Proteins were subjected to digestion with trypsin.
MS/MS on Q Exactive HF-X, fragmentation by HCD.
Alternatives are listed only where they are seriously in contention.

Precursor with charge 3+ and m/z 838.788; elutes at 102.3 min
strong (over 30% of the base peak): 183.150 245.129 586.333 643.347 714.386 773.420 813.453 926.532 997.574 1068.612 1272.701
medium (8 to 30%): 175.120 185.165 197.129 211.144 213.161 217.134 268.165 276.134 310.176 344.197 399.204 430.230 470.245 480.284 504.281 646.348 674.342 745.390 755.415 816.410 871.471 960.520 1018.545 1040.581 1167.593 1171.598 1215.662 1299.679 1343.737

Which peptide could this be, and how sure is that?
AKETPFVPIGMAGFAAIVAYGLYK
Match confidence: 99%

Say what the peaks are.
int. PI-CO 183.150; int. IV-CO 185.165; int. VP 197.129; int. PI 211.144; int. IV 213.161; int. PF-CO 217.134; int. PF 245.129; int. PIG 268.165; int. AGF 276.134; y2+ 310.176; int. PFV 344.197; int. PIGM 399.204; b4+ 430.230; int. PIGMA 470.245; y4+ 480.284; y5+ 643.347; y6+ 714.386; b7-H2O+ 755.415; b7+ 773.420; y7+ 813.453; y17++ 871.471; y8+ 926.532; y9+ 997.574; b10+ 1040.581; y10+ 1068.612; y12+ 1272.701; b13+ 1299.679; y13+ 1343.737

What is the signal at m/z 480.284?
The annotation at m/z 480.284 is y4+, which stands for the last 4 residues (GLYK), charge 1+.